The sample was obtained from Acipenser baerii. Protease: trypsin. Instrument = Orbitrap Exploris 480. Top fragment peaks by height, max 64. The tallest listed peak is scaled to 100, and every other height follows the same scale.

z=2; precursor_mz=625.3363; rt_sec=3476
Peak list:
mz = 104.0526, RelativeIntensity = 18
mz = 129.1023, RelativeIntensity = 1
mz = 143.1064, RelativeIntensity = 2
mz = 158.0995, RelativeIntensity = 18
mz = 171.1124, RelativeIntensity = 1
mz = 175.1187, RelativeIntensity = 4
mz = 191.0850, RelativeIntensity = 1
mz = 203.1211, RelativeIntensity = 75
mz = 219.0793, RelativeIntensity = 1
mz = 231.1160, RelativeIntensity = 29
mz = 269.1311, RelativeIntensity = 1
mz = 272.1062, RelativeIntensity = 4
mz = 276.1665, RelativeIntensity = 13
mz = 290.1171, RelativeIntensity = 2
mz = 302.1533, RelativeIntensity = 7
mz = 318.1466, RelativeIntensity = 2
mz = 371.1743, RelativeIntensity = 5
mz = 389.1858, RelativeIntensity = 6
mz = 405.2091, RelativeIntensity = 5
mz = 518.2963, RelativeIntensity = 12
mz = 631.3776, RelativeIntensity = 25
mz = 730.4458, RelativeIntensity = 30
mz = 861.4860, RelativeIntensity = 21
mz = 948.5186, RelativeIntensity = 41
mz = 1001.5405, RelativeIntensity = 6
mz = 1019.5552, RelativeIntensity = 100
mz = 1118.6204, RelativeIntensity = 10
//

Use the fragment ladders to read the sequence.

Precursor (2+) at m/z 625.3363: neutral mass 1248.658 Da.

y fragments, read from the C-terminus, starting with one water and one proton (19.018):
y1 175.1187: +156.1009 = R
y2 276.1665: +101.0478 = T
y3 405.2091: +129.0426 = E
y4 518.2963: +113.0872 = L/I
y5 631.3776: +113.0813 = L/I
y6 730.4458: +99.0682 = V
y7 861.4860: +131.0402 = M
y8 948.5186: +87.0326 = S
y9 1019.5552: +71.0366 = A
y10 1118.6204: +99.0652 = V
Delta (MH+ - last y): 131.04 = M

b ions, from the N-terminus, starting at a proton (1.007):
b2 231.1160: +230.1087 = maybe E + T, or M + V; order not shown
b3 302.1533: +71.0373 = A
b4 389.1858: +87.0325 = S

The sequence assigned to this spectrum is MVASMVLLETR, and its computed mass is 1248.657 Da. The masses do not tell L from I, so that choice is not read from the ladders.

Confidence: firm, 99%
Fragment annotation: y9 1019.5552, a2 203.1211, y8 948.5186, y6 730.4458, b2 231.1160, y5 631.3776, y7 861.4860, M immonium 104.0526, y2 276.1665, y4 518.2963, y10 1118.6204, b3 302.1533, b4 389.1858, y9-H2O 1001.5405, y3 405.2091, b4-H2O 371.1743, y1 175.1187, internal-ASM-H2O 272.1062, internal-SMV 318.1466, internal-ASM 290.1171, internal-SM 219.0793, internal-VA 171.1124, internal-SM-CO 191.0850